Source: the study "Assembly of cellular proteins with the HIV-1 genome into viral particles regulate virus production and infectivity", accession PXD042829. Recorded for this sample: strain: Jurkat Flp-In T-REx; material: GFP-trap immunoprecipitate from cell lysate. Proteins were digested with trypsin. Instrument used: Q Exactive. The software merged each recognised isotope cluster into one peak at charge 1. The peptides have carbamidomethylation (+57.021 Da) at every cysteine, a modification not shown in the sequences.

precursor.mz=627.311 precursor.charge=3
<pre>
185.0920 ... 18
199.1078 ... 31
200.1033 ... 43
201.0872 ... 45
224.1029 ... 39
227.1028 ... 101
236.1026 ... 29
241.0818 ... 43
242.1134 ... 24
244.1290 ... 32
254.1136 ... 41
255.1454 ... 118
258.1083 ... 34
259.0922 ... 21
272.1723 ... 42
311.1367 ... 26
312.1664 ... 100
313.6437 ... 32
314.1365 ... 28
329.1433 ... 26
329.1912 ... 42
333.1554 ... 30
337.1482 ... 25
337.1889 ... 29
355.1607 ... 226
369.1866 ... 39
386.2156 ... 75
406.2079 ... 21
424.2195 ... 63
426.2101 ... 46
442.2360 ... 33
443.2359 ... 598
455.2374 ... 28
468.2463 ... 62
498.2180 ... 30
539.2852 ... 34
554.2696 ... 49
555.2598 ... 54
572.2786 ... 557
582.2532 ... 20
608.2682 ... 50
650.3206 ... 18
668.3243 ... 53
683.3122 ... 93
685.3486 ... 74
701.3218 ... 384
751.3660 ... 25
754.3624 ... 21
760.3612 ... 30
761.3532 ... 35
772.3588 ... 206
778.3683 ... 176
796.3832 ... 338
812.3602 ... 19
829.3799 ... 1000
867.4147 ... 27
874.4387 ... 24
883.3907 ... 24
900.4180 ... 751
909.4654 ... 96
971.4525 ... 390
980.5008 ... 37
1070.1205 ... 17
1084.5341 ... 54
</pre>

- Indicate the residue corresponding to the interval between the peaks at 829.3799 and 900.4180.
  Observed 71.0381, residue mass 71.0371, matched to alanine (A).

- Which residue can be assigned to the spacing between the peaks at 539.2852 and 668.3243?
  Subtraction gives 129.0391, which matches the residue mass of glutamate (E) (129.0426).

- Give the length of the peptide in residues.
  Peptide length = 20 residues.

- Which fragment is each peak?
  272.17 y2 +PR, 329.19 y3 +G, 386.22 y4 +G, 443.24 y5 +G, 572.28 y6 +E, 701.32 y7 +E, 772.36 y8 +A, 829.38 y9 +G, 900.42 y10 +A, 971.45 y11 +A, 1084.53 y12 +L, 539.29 b6, 668.32 b7 +E, 796.38 b8 +Q, 909.47 b9 +L, 980.50 b10 +A, 255.15 y2-NH3, 312.17 y3-NH3, 369.19 y4-NH3, 426.21 y5-NH3, 554.27 y6-H2O, 683.31 y7-H2O, 812.36 y9-NH3, 883.39 y10-NH3, 337.19 b4-H2O, 424.22 b5-H2O, 650.32 b7-H2O, 778.37 b8-H2O, 185.09 internal PS, 199.11 internal PE-CO, 200.10 internal AAG, 201.09 internal AE, 224.10 internal GPS-H2O, 227.10 internal PE, 241.08 internal EE-H2O, 242.11 internal GPS, 258.11 internal EQ, 259.09 internal EE, 314.14 internal SPE, 329.14 internal GPSS, 337.15 internal PEQ-H2O, 355.16 internal PEQ, 468.25 internal PEQL, 498.22 internal PSSPE

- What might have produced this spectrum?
  LGPSSPEQLAAGAEEGGGPR (confidence 99%)

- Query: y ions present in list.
  y2, y3, y4, y5, y6, y7, y8, y9, y10, y11 and y12.

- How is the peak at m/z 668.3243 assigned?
  The identity of the m/z 668.3243 peak is b7: the first 7 residues (LGPSSPE), charge 1+.

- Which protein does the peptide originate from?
  Transcriptional regulator protein Pur-beta (PURB, Q96QR8), residues 97 to 116.

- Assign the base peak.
  m/z 829.3799 is assigned as y9, that is, the last 9 residues (GAEEGGGPR), charge 1+.